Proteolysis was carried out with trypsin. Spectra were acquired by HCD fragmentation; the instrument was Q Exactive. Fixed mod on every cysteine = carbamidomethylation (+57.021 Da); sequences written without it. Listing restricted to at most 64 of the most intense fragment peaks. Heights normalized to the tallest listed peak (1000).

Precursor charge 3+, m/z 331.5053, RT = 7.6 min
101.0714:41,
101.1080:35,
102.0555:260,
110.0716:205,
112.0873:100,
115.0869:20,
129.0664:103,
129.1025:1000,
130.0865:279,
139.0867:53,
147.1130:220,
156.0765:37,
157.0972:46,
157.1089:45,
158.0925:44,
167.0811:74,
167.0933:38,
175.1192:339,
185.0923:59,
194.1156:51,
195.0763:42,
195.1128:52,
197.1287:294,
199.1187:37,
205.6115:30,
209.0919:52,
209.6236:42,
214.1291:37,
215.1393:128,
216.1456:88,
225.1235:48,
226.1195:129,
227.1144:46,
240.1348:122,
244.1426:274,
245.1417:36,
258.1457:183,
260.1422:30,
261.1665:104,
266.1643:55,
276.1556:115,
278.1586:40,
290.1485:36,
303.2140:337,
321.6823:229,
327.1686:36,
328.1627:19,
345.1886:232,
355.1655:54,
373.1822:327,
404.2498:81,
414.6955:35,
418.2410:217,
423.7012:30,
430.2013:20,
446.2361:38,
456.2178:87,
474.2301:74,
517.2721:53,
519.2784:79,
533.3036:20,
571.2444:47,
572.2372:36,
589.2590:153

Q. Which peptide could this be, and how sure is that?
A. RSETDKEK, probability 0.99

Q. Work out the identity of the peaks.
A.
ion	m/z
immonium K	101.1080
immonium E	102.0555
immonium R-NH3	112.0873
y1-H2O	129.1025
y1-NH3	130.0865
y1	147.1130
y3-NH3++	194.1156
a2	216.1456
b2-NH3	227.1144
b2	244.1426
y2-H2O	258.1457
y4++	260.1422
y2	276.1556
a3	345.1886
b3	373.1822
y3	404.2498
b7-H2O++	414.6955
b7++	423.7012
a4	446.2361
b4-H2O	456.2178
b4	474.2301
y4	519.2784
b5-H2O	571.2444
b5-NH3	572.2372
b5	589.2590